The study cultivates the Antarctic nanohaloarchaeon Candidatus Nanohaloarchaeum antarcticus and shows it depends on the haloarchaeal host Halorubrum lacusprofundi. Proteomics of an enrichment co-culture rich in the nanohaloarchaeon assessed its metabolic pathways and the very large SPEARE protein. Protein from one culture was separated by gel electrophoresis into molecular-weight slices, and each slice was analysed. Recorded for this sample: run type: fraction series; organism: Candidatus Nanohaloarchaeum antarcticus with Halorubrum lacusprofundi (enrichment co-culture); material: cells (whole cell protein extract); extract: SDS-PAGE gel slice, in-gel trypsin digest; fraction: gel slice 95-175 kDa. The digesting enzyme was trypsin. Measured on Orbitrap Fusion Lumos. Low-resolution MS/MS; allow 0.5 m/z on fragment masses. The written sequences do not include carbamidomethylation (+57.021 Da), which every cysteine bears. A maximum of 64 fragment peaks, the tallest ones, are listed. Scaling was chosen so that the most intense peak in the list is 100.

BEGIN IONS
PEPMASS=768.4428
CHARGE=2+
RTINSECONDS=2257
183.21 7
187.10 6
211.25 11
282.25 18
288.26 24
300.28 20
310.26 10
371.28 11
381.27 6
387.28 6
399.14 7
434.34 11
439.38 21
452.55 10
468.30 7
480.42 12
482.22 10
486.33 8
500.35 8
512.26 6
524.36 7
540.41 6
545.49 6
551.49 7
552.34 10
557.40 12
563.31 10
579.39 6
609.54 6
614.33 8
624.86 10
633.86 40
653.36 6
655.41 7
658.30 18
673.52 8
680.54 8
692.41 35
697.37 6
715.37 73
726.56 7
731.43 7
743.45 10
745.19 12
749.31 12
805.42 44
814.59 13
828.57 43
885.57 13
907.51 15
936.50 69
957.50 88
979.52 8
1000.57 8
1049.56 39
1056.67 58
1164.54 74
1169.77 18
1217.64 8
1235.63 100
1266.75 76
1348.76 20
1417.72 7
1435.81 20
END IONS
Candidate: LGVPLVEIGTGPDIR (0.99)
Formula: C69H118N18O21 | Intensity explained: 43% | Bond coverage: 10 of 14 | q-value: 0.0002 | Residues the ladder does not order: L1-V3, P12-D13, I14-R15
What each peak is:
ion	m/z
y2+	288.26
a5+	452.55
b5+	480.42
y4-H2O+	482.22
y4+	500.35
y5-NH3+	540.41
a6+	551.49
y5+	557.40
b6+	579.39
y12++	633.86
y6+	658.30
a7+	680.54
y7-H2O+	697.37
y7+	715.37
y8+	828.57
y9+	957.50
b10+	979.52
y10+	1056.67
y11+	1169.77
y12+	1266.75
y13-NH3+	1348.76